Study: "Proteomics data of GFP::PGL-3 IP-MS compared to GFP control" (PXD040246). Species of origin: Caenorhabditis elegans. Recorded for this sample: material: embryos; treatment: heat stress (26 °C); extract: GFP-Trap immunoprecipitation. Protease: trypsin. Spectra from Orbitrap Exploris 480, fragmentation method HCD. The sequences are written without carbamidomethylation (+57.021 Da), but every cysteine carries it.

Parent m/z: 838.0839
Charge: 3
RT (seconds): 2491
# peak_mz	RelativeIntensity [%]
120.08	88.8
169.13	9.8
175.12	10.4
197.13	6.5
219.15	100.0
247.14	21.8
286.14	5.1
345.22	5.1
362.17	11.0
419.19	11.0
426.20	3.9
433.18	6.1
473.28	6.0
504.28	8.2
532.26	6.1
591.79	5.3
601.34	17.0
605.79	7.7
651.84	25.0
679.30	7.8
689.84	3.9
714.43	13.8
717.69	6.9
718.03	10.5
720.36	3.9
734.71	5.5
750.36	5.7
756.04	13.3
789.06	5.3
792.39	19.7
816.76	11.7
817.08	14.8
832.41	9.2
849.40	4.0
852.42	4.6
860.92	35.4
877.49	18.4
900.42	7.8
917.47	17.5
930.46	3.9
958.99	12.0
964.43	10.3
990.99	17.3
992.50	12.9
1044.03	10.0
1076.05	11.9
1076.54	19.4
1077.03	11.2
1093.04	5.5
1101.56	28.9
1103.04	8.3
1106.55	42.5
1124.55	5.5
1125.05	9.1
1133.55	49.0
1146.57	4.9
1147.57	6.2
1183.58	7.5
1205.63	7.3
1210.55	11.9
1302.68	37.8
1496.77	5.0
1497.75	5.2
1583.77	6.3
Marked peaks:
  120.08 imm. F
  169.13 internal PV-CO
  175.12 y(1)
  197.13 internal PV
  219.15 a(2)
  247.14 b(2)
  286.14 internal DGL
  345.22 y(3)
  362.17 b(3)
  419.19 b(4)
  426.20 internal PVND
  473.28 y(4)
  601.34 y(5)
  605.79 b(11)++
  651.84 y(11)++
  679.30 b(6)
  714.43 y(6)
  717.69 y(19)+++
  718.03 y(19)+++ isotope
  720.36 y(12)++
  756.04 y(20)+++
  789.06 y(21)+++
  792.39 b(7)
  832.41 precursor-NH3+++
  852.42 y(15)-NH3++
  860.92 y(15)++
  877.49 y(7)
  917.47 y(16)++
  958.99 y(17)-CH4SO++
  990.99 y(17)++
  992.50 y(8)
  1076.05 y(19)++
  1076.54 y(19)++ isotope
  1101.56 y(20)-CH4SO++
  1106.55 y(9)
  1124.55 y(20)-H2O++
  1125.05 y(20)-NH3++
  1133.55 y(20)++
  1146.57 b(11)-CH4SO
  1147.57 b(11)-CH4SO isotope
  1205.63 y(10)
  1210.55 b(11)
  1302.68 y(11)
  1496.77 y(13)
  1583.77 y(14)
Sequence: FVDGLM(ox)IHSGHPVNDYIQQAVR - secure, 99%
Theoretical neutral mass: 2511.2329 Da
Error: -1.2 ppm
Bond coverage: 20 of 21
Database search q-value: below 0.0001
Precursor neutral mass: 2511.230 Da
Stretches of unproven order: A20-V21